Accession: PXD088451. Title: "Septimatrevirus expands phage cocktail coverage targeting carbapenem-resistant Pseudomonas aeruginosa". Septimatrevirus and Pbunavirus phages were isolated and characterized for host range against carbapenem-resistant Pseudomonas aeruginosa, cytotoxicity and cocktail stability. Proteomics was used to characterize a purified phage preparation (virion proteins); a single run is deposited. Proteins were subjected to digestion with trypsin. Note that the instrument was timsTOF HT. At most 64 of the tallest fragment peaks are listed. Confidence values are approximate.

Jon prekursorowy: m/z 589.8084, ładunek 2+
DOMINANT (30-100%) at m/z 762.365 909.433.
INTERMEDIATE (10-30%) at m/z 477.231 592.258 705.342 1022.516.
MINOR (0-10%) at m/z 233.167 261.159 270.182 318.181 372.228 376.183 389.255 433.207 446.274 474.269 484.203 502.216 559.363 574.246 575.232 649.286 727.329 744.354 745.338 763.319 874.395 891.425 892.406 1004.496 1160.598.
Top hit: FLDTDIGEIR
Match confidence: 0.99
Mods: none
Molecular formula: C52H83N13O18
Theoretical neutral mass: 1177.5979 Da
Error: +3.7 ppm
Explained intensity: 50%
Bond coverage: 7 of 9
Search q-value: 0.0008
Precursor neutral mass: 1177.602 Da
Order taken from the database: F1-L2, E8-I9
Matched peaks: 762.365 is b7 | 592.258 is b5 | 705.342 is b6 | 477.231 is b4 | 261.159 is b2 | 376.183 is b3 | 233.167 is a2 | 744.354 is b7-H2O | 1004.496 is b9 | 574.246 is b5-H2O | 474.269 is y4